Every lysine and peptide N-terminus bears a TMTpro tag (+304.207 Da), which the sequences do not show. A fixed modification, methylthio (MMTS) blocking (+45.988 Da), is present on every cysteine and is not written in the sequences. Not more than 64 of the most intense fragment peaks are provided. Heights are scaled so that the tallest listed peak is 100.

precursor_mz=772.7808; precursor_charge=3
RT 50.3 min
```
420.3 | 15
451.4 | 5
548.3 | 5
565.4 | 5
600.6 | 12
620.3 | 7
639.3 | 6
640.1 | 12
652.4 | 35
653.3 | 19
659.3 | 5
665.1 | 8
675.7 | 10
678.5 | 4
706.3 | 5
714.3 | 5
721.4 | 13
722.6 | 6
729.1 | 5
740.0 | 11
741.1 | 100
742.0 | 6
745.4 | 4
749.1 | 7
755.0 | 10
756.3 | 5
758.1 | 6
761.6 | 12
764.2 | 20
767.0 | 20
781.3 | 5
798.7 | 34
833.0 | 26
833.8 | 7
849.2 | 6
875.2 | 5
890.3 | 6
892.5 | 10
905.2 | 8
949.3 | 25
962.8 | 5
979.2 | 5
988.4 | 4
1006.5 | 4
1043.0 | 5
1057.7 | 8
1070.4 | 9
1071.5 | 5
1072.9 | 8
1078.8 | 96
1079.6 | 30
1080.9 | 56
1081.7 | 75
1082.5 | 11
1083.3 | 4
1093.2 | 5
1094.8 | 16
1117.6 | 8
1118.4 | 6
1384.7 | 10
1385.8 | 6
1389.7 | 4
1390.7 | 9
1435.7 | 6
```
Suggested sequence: DLSTPGLEKDSGGK
Chance of being right: 99%
Not ruled out: none
Chemical formula: C82[13C]21H173N19[15N]6O33; Calculated mass: 2315.3154 Da; Share of listed intensity explained: 37%; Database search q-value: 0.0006; Protein match: Microtubule-associated protein 1B (MAP1B, P46821); Position in protein: 1850-1863; Taxon: Homo sapiens; Neutral mass: 2315.321 Da
Explained peaks: 451.4 [y1], 565.4 [y3], 652.4 [y4], 600.6 [y6 2+], 665.1 [y7 2+], 798.7 [y10 2+], 849.2 [y11 2+], 892.5 [y12 2+], 949.3 [y13 2+], 420.3 [b1], 620.3 [b3], 1117.6 [b8], 833.0 [b10 2+], 905.2 [b12 2+], 548.3 [y3-NH3], 741.1 [y9-H2O 2+], 721.4 [b4 or y8 2+], 653.3 [y4 iso1]

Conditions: Material from Homo sapiens was analysed. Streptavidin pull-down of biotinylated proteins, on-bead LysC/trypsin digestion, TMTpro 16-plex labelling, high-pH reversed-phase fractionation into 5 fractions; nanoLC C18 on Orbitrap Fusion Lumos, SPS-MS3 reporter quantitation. Sample details: strain: neuroblastoma cell line expressing inducible ALK-BirA*; material: cells; extract: streptavidin pull-down of biotinylated proteins. Cleavage enzyme: trypsin. Instrument: Orbitrap Fusion Lumos; fragmentation: CID. Expect fragment mass errors of up to 0.5 m/z.